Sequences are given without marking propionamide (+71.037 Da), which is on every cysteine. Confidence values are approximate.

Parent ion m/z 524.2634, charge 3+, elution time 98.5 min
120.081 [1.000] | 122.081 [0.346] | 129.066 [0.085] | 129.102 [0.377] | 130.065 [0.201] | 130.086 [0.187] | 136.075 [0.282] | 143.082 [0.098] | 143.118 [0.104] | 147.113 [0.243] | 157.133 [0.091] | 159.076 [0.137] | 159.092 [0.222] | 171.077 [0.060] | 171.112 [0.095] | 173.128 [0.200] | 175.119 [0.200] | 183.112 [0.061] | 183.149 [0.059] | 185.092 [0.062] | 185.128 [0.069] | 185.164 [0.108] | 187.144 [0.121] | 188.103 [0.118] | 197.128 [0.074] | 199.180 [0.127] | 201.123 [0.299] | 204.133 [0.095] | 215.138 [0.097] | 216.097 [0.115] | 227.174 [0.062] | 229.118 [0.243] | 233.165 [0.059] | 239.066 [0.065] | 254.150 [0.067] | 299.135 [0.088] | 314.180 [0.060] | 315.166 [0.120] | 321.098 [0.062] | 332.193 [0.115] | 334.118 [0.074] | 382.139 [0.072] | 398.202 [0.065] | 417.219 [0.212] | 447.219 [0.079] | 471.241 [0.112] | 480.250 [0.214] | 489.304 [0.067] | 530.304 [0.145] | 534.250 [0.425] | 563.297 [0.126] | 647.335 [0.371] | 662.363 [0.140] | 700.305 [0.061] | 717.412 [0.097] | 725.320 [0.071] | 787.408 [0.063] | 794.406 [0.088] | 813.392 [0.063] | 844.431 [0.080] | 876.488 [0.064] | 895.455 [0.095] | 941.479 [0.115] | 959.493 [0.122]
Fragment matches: {"y1 +K": 147.11, "y2 +G": 204.13, "y3 +Q": 332.19, "y4 +D": 447.22, "y5 +S": 534.25, "y6 +I": 647.34, "y7 +F": 794.41, "y8 +T": 895.46, "b2 +NT": 216.10, "y1-H2O": 129.10, "y1-NH3": 130.09, "y3-H2O": 314.18, "y3-NH3": 315.17, "b3-H2O": 299.14, "b4-H2O": 398.20, "a2": 188.10, "immonium F": 120.08}
Hits:
1. NTTVLM[Oxidation]TFISDQGK	99%
Mods: oxidation on M6
Calculated monoisotopic mass: 1569.7709 Da
Error: -1.6 ppm
Explained intensity: 39%
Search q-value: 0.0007
From protein: Ribosomal protein S18 (rps18, G9FI51)
Residues whose order the peaks leave open: N1-T2, T3-M6

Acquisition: Sample details: method: Q Exactive HF. Digestion protease: trypsin. Precursor fragmentation: HCD.